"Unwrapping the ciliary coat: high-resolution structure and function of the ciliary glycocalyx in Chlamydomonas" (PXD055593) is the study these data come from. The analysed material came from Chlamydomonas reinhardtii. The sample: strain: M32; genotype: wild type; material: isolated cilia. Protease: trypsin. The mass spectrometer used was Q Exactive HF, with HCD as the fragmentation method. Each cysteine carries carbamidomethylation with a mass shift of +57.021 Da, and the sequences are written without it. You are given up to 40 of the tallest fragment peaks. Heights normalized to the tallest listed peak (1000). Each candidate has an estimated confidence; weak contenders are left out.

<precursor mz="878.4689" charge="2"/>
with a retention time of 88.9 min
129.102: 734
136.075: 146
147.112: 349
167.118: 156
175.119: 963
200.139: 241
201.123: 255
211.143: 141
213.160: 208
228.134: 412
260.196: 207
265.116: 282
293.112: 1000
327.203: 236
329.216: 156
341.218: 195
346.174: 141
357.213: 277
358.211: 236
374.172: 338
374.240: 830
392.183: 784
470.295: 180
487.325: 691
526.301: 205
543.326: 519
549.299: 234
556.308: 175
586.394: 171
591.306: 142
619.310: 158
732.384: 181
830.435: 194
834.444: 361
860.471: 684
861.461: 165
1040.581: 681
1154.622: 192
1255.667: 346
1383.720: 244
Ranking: {"KMIGATNPLASEPGTIR": "90%"}
Chemical formula: C75H130N22O24S | Theoretical neutral mass: 1754.9349 Da | Precursor error: -6.6 ppm | Bonds covered: 7 of 16 | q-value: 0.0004
Assigned peaks:
m/z 175.119: y1
m/z 526.301: y5-NH3
m/z 543.326: y5
m/z 830.435: y8
m/z 1040.581: y10
m/z 1154.622: y11
m/z 1255.667: y12
m/z 1383.720: y14